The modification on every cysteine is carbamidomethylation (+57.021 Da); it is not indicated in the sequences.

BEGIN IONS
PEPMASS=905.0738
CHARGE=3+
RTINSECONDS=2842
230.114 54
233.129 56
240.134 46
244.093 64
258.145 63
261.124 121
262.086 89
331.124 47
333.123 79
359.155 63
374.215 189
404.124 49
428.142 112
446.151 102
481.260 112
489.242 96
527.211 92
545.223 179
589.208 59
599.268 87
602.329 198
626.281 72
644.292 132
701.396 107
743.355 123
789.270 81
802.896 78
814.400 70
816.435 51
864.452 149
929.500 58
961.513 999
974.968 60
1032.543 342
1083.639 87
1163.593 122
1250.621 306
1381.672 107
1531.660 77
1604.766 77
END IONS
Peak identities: 374.215 (y3+), 489.242 (y4+), 602.329 (y5+), 701.396 (y6+), 864.452 (y7+), 961.513 (y8+), 481.260 (y8++), 1032.543 (y9+), 1163.593 (y10+), 1250.621 (y11+), 1381.672 (y12+), 331.124 (b4+), 446.151 (b5+), 545.223 (b6+), 644.292 (b7+), 743.355 (b8+), 814.400 (b9+), 428.142 (b5-H2O+), 527.211 (b6-H2O+), 626.281 (b7-H2O+), 233.129 (int PY-CO), 244.093 (int EN), 261.124 (int PY), 333.123 (int NMS), 404.124 (int CEN)
Candidate sequences:
  SGDADVVVAGGCENMSMAPYVLDQAR with an M+1 precursor | more likely than not, 75%
  SGDADVVVAGGCEN[Deamidated]MSMAPYVLDQAR | less likely, 20%
Deamidation and a 13C precursor both add about 1 Da.
Protein: Acetyl-CoA acetyltransferase (ANACAC_00256, B0M9N4); Protein positions: 105-130; Species: Anaerostipes caccae

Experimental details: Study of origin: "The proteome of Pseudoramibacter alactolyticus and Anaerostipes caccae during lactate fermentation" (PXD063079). Species in the dataset: Anaerostipes caccae and Pseudoramibacter alactolyticus. Conditions of this sample: material: cells; time: mid-exponential phase. Protease for the digest: trypsin. Spectra were acquired by HCD fragmentation; the instrument was Q Exactive.